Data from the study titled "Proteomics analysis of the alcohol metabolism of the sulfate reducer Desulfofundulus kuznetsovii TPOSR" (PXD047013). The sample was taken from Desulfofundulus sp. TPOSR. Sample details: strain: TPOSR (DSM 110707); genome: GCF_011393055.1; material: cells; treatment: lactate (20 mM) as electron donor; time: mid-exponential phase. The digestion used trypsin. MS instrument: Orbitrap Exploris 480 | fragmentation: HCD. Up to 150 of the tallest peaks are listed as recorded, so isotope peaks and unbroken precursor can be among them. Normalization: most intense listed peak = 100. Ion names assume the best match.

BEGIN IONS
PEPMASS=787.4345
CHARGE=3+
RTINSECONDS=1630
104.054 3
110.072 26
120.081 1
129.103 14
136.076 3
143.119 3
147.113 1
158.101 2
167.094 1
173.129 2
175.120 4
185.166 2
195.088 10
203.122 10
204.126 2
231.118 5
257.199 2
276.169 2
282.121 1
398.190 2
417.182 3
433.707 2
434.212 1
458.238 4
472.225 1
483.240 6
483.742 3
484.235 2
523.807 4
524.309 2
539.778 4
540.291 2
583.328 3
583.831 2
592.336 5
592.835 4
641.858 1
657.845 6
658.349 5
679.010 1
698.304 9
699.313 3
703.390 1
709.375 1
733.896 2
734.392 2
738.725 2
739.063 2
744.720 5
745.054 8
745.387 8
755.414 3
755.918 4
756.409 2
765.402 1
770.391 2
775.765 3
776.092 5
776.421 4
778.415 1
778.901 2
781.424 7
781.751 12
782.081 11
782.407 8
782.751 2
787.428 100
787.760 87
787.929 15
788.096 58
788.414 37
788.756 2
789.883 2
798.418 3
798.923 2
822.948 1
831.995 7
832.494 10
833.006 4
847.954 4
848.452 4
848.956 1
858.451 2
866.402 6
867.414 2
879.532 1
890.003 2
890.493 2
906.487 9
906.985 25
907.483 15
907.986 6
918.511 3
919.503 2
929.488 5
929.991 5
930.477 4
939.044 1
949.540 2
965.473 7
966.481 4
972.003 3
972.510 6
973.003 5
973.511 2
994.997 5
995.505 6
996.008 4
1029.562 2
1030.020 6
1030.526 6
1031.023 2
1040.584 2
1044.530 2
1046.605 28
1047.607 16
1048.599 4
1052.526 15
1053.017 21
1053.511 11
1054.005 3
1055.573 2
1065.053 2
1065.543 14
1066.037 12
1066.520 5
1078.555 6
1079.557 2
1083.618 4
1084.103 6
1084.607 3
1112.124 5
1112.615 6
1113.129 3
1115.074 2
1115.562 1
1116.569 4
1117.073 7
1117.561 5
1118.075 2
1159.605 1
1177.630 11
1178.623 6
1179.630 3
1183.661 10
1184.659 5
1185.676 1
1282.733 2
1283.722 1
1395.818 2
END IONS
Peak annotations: no ion series assigned
Best hit: no reliable match
Neutral mass: 2359.282 Da